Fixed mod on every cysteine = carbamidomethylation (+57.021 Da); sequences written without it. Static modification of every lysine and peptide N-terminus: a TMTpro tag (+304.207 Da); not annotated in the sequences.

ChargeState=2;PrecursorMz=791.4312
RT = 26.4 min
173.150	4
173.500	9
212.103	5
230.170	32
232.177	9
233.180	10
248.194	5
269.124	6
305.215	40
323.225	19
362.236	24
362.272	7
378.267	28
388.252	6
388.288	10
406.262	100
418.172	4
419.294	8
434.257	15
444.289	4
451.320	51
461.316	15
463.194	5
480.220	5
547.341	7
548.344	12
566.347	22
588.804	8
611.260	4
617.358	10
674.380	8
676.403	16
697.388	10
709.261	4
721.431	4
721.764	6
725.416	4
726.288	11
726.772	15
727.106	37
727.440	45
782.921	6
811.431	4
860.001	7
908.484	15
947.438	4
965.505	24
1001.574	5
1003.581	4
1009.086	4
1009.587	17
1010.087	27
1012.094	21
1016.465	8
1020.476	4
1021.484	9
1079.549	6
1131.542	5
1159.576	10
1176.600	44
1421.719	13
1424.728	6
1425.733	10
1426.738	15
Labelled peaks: y1 at 451.320; y2 at 566.347; y3 at 697.388; y4 at 811.431; y5 at 908.484; y6 at 965.505; y7 at 1079.549; y8 at 1176.600; y8²⁺ at 588.804; b1 at 406.262; b3 at 617.358; b4 at 674.380; b8 at 1131.542; y8-NH3 at 1159.576; a1 at 378.267; precursor-NH3²⁺ at 782.921; internal-PNG at 269.124; internal-PNGPN at 480.220; internal-PNGPNM at 611.260; cleaved tag at 305.215
Interpretation: TPNGPNMDK [99%]
Modified residues: only the fixed ones; Elemental formula: C55[13C]14H114N14[15N]4O21S; Theoretical neutral mass: 1580.8478 Da; Precursor mass error: +0.0 ppm; Source protein: Heat shock protein 105 kDa (Hsph1, Q66HA8); Protein positions: 816-824; Species: Rattus norvegicus; Observed mass: 1580.848 Da; Stretches of unproven order: none

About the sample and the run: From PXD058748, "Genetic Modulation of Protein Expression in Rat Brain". The sample is from Rattus norvegicus. Sample details: material: whole brain. The sample was digested using trypsin. Run on Orbitrap Fusion, fragmented with HCD.